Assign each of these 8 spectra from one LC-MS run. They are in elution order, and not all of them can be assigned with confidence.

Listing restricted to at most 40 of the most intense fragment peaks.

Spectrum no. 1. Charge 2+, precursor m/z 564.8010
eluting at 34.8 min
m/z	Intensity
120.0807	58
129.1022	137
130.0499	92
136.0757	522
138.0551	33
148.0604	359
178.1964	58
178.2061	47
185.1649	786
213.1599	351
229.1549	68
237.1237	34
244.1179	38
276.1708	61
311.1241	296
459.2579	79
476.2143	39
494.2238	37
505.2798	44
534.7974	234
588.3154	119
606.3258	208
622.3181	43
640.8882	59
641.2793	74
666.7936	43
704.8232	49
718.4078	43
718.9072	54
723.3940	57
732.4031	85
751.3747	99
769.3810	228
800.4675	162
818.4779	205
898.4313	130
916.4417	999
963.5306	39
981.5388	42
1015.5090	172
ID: IVFKTAGTYE
Posterior probability: 98%
Modified residues: none
Explained intensity: 69%
Protein: Plastocyanin (LOC112295042, A9RDX6)
Peak labels: 148.0604 -> y1 +E, 311.1241 -> y2 +Y, 641.2793 -> y6, 916.4417 -> y8 +FK, 1015.5090 -> y9 +V, 213.1599 -> b2 +IV, 818.4779 -> b8, 981.5388 -> b9 +Y, 130.0499 -> y1-H2O, 898.4313 -> y8-H2O, 800.4675 -> b8-H2O, 963.5306 -> b9-H2O, 185.1649 -> a2, 276.1708 -> FK internal, 120.0807 -> imm(F), 136.0757 -> imm(Y)

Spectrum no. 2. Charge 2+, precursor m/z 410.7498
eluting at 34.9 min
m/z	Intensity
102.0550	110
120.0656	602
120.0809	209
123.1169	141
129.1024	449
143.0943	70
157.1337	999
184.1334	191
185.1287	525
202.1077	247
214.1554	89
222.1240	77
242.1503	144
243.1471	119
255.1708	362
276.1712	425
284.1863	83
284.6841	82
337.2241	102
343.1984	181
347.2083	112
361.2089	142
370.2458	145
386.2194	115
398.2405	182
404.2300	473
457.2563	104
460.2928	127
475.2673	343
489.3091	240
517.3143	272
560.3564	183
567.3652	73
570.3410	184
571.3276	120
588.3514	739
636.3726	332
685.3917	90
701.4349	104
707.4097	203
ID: LAFKQIT
Posterior probability: 90%
Modified residues: none
Explained intensity: 74%
Peak labels: 120.0656 -> y1 +T, 361.2089 -> y3 +QI, 489.3091 -> y4 +K, 636.3726 -> y5 +F, 707.4097 -> y6 +A, 185.1287 -> b2 +LA, 460.2928 -> b4 +FK, 588.3514 -> b5 +Q, 701.4349 -> b6 +I, 102.0550 -> y1-H2O, 343.1984 -> y3-H2O, 570.3410 -> b5-H2O, 571.3276 -> b5-NH3, 157.1337 -> a2, 560.3564 -> a5, 214.1554 -> QI-CO internal, 242.1503 -> QI internal, 276.1712 -> FK internal, 347.2083 -> AFK internal, 370.2458 -> KQI internal, 404.2300 -> FKQ internal, 475.2673 -> AFKQ internal, 517.3143 -> FKQI internal, 120.0809 -> imm(F)

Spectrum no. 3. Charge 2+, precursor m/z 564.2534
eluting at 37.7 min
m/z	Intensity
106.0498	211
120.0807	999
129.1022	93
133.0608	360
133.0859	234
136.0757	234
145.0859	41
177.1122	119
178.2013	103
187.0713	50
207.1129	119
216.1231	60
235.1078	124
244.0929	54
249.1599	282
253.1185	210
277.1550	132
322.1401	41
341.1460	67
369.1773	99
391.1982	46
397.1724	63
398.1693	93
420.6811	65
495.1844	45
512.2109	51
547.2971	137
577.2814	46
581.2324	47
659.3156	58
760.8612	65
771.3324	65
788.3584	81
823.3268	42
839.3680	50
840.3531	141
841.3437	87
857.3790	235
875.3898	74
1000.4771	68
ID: unknown

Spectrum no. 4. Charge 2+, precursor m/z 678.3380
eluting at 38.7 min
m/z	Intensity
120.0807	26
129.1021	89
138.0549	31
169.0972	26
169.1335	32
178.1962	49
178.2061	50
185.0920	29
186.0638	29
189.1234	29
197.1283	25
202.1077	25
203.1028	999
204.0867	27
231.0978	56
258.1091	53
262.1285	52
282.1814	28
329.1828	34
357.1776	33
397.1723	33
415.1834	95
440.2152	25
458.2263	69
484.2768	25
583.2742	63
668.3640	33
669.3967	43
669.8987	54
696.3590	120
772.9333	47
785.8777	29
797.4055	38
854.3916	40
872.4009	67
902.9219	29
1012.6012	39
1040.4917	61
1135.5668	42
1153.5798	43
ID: AADVTPSETPAIPS
Posterior probability: 90%
Modified residues: none
Explained intensity: 70%
Protein: Uncharacterized protein (LOC112275815, A9SVQ5)
Peak labels: 203.1028 -> y2 +PS, 484.2768 -> y5 +PAI, 258.1091 -> b3 +AAD, 357.1776 -> b4 +V, 458.2263 -> b5 +T, 872.4009 -> b9, 1040.4917 -> b11 +PA, 1153.5798 -> b12 +I, 185.0920 -> y2-H2O, 696.3590 -> y7-H2O, 440.2152 -> b5-H2O, 854.3916 -> b9-H2O, 1135.5668 -> b12-H2O, 329.1828 -> a4, 169.0972 -> PA internal, 231.0978 -> ET internal, 282.1814 -> PAI internal, 415.1834 -> TPSE internal, 583.2742 -> PSETPA internal

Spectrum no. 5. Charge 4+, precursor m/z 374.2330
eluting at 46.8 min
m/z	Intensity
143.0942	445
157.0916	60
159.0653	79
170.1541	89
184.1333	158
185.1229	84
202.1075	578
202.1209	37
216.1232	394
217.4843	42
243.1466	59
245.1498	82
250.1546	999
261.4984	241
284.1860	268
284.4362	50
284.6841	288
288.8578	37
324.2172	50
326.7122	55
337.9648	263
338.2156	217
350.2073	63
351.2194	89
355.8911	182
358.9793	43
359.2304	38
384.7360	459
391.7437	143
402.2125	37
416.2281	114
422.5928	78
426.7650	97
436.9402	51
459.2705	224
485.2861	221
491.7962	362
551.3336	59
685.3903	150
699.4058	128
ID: none found

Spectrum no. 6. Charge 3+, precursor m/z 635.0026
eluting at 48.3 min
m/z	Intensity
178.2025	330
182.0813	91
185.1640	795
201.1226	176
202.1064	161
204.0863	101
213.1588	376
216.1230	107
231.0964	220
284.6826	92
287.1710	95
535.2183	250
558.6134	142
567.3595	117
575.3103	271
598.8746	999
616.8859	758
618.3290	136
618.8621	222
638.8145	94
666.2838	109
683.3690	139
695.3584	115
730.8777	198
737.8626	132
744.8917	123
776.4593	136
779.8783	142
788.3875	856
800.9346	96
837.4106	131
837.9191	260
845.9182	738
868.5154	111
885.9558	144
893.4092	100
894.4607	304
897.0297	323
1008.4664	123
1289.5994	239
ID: IVTGKGPLENLNDHLADP
Posterior probability: 90%
Modified residues: none
Explained intensity: 33%
Peak labels: 231.0964 -> y2 +DP, 1008.4664 -> y9, 845.9182 -> y16^2, 213.1588 -> b2 +IV, 744.8917 -> b14^2, 894.4607 -> b17^2 +LAD, 837.4106 -> y16-NH3^2, 885.9558 -> b17-NH3^2, 185.1640 -> a2, 287.1710 -> TGK internal, 837.9191 -> y16-NH3^2+i

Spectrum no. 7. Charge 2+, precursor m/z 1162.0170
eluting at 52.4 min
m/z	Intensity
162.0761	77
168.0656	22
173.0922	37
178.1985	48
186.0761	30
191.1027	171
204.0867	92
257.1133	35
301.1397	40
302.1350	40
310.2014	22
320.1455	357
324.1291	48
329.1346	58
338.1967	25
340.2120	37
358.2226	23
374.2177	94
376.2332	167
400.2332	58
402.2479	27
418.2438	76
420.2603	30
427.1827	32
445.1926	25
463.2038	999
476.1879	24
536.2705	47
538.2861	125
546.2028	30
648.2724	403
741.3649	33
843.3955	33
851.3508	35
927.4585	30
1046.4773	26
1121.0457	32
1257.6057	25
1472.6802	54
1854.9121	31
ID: unknown

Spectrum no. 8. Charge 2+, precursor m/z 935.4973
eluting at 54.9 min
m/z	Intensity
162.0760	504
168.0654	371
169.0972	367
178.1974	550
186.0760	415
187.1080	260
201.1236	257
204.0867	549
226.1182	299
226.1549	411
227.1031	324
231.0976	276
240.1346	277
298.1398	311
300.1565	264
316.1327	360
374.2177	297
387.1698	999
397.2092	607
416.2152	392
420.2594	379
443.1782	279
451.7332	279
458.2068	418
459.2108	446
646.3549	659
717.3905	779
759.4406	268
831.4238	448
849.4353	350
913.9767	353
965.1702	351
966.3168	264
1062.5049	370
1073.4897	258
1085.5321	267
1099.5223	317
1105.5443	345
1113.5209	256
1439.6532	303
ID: none found

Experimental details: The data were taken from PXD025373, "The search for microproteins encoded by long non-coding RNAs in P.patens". The sample is from Physcomitrium patens. Endogenous peptide extraction as described previously; LC-MS/MS on a Q Exactive HF. Sample conditions: material: gametophore; extract: endogenous peptides. Digestion protocol: none (no protease). MS/MS on Q Exactive HF, fragmentation by HCD.